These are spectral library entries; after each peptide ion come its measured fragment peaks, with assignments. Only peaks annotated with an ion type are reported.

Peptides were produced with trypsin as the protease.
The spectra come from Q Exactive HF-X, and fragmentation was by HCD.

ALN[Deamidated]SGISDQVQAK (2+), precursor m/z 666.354
129.104	126	y1-18
147.115	138	y1
157.136	999	a2
175.074	124	internal N[Deamidated]S-28
185.131	393	b2
203.069	82	internal N[Deamidated]S
218.153	150	y2
242.080	117	internal N[Deamidated]SG-18
260.091	157	internal N[Deamidated]SG
299.175	62	internal VQA
328.203	66	y3-18
329.186	76	y3-17
345.182	129	internal SGIS
346.214	151	y3
373.175	71	internal LN[Deamidated]SG
444.216	79	b5
445.283	104	y4
573.343	112	y5
630.834	82	y12^2
688.372	153	y6
775.404	887	y7
888.488	112	y8
945.513	415	y9
1032.544	137	y10
1147.574	595	y11
Assignment confidence: 95%

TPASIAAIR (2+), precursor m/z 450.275
141.104	219	internal PA-28
169.099	279	internal PA
171.115	490	a2
175.122	223	y1
199.110	404	b2
252.136	103	b3-18
270.148	176	b3
339.171	93	b4-18
359.244	128	y3
390.745	154	y8-18^2
399.750	797	y8^2
430.283	483	y4
441.765	101	precursor-17^2
543.368	282	y5
630.401	959	y6
701.440	999	y7
798.493	169	y8
Assignment confidence: 99%

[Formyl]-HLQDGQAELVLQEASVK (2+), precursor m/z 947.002
129.104	300	y1-18
147.115	908	y1
166.063	848	b1
279.149	737	b2
333.219	302	y3
404.258	339	y4
407.209	459	b3
522.235	521	b4
533.300	316	y5
707.317	454	b6
774.444	545	y7
778.358	296	b7
873.521	295	y8
907.401	342	b8
937.997	999	precursor-18^2
1020.484	355	b9
1115.646	369	y10
1119.559	470	b10
1186.682	398	y11
1371.764	353	y13
1486.784	373	y14
Assignment confidence: 90%